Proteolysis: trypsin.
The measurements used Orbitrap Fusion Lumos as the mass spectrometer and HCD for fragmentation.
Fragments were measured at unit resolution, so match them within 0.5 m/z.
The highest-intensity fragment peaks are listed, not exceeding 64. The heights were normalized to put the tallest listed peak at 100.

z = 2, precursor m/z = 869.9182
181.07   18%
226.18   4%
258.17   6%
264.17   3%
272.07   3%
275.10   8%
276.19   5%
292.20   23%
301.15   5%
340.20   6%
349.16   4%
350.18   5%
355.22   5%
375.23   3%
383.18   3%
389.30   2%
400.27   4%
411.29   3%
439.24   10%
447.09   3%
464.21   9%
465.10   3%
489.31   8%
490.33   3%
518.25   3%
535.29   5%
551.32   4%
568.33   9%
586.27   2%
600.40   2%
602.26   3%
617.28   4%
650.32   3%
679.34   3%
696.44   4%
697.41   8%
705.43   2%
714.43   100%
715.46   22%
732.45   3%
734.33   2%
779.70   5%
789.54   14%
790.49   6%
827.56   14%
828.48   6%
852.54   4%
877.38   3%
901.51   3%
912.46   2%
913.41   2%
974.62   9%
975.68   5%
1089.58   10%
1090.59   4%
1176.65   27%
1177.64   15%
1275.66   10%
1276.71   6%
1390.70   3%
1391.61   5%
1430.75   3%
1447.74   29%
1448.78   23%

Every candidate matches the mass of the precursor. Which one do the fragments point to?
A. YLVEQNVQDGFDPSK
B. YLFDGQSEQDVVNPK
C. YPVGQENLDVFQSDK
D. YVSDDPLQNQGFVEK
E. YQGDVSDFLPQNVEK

The answer is YQGDVSDFLPQNVEK, option E. Matched b and y ions per candidate: 5 for A, 3 for B, 3 for C, 6 for D and 17 for E.

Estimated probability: 0.99
Peak labels: 276.19 y2 +EK, 375.23 y3 +V, 489.31 y4 +N, 617.28 y5 +Q, 714.43 y6 +P, 827.56 y7 +L, 974.62 y8 +F, 1089.58 y9 +D, 1176.65 y10 +S, 1275.66 y11 +V, 1390.70 y12 +D, 1447.74 y13 +G, 292.20 b2 +YQ, 349.16 b3 +G, 464.21 b4 +D, 650.32 b6 +VS, 912.46 b8 +DF, 258.17 y2-H2O, 600.40 y5-NH3, 696.44 y6-H2O, 697.41 y6-NH3, 1430.75 y13-NH3, 275.10 b2-NH3, 264.17 a2, 535.29 a5, 465.10 b4+i, 490.33 y4+i, 715.46 y6+i, 828.48 y7+i, 975.68 y8+i, 1090.59 y9+i, 1177.64 y10+i, 1276.71 y11+i, 1448.78 y13+i